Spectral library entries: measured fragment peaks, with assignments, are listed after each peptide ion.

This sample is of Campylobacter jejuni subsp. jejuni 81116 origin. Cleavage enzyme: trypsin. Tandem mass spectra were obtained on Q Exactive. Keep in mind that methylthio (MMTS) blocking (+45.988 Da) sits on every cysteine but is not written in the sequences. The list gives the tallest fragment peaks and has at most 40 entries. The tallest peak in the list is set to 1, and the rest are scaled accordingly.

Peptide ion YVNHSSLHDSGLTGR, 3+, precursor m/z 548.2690
102.055 = 0.061;
110.072 = 0.561 imm(H);
116.069 = 0.048;
129.099 = 0.141;
131.081 = 0.062;
136.076 = 0.605 imm(Y);
158.073 = 0.078;
175.115 = 0.283;
185.040 = 0.100;
199.075 = 0.084;
203.053 = 0.152;
212.102 = 0.092;
233.041 = 0.073;
235.128 = 0.327;
251.055 = 0.487;
253.066 = 0.075;
261.045 = 0.112;
263.104 = 0.048;
279.047 = 0.415;
304.161 = 1.000;
333.177 = 0.048;
350.650 = 0.082;
359.161 = 0.344;
384.225 = 0.061;
419.188 = 0.063;
421.712 = 0.084 y(8)++;
448.223 = 0.085;
503.294 = 0.079 y(5);
506.219 = 0.099;
565.281 = 0.058 y(11)++;
590.326 = 0.276 y(6);
620.263 = 0.215;
633.811 = 0.061 y(12)++;
700.293 = 0.079;
705.353 = 0.262 y(7);
717.316 = 0.905;
816.382 = 0.067;
842.413 = 0.095 y(8);
1042.523 = 0.051 y(10);
1129.564 = 0.095 y(11)
Conf.: secure, 99%